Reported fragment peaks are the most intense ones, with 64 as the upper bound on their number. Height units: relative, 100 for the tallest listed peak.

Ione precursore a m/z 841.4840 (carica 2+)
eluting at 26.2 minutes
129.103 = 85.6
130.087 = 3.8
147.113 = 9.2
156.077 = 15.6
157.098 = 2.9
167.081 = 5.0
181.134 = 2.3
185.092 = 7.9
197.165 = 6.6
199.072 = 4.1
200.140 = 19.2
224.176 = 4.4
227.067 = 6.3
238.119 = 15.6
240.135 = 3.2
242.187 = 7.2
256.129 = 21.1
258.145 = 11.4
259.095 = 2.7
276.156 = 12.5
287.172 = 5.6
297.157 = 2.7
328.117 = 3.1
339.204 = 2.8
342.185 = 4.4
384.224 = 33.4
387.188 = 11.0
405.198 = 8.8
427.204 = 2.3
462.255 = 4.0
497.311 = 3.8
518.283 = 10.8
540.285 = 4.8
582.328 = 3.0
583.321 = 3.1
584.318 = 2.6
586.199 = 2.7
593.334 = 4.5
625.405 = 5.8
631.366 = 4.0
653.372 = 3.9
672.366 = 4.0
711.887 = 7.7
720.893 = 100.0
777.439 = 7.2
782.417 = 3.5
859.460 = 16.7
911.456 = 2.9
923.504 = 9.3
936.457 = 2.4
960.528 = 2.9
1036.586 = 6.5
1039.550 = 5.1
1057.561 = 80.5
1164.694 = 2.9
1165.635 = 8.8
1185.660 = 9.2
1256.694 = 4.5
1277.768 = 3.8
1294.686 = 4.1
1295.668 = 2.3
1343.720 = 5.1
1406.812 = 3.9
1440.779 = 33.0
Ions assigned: 147.113 y1, 276.156 y2, 405.198 y3, 518.283 y4, 631.366 y5, 859.460 y7, 1057.561 y9, 1185.660 y10, 593.334 y10 2+, 1256.694 y11, 1343.720 y12, 672.366 y12 2+, 1440.779 y13, 720.893 y13 2+, 777.439 y14 2+, 242.187 b2, 497.311 b5, 625.405 b6, 1277.768 b12, 1406.812 b13, 129.103 y1-H2O, 130.087 y1-NH3, 258.145 y2-H2O, 387.188 y3-H2O, 1039.550 y9-H2O, 711.887 y13-H2O 2+, 224.176 b2-H2O, 157.098 PS-CO internal, 167.081 PS-H2O internal, 185.092 PS internal, 200.140 AK internal, 238.119 PSA-H2O internal, 256.129 PSA internal, 259.095 EE internal, 287.172 SAK internal, 342.185 PMI internal, 384.224 PSAK internal, 427.204 PTPM internal, 540.285 PTPMI internal, 582.328 PSAKPT internal, 653.372 PTPMII internal
ID: KIPSAKPTPMIIEEK
Est. probability: 99%
Alternative assignments: n/a
Modified residues: none
Mass error: +3.0 ppm
Matched intensity: 85%
Bond coverage: 12 of 14
Measured neutral mass: 1680.953 Da

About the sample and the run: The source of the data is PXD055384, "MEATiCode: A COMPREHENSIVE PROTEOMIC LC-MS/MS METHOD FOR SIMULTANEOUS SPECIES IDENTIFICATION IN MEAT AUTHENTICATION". The sample: extract: ammonium bicarbonate protein extract, tryptic digest. Digestion was done with trypsin. The instrument was Q Exactive, and the fragmentation method was HCD.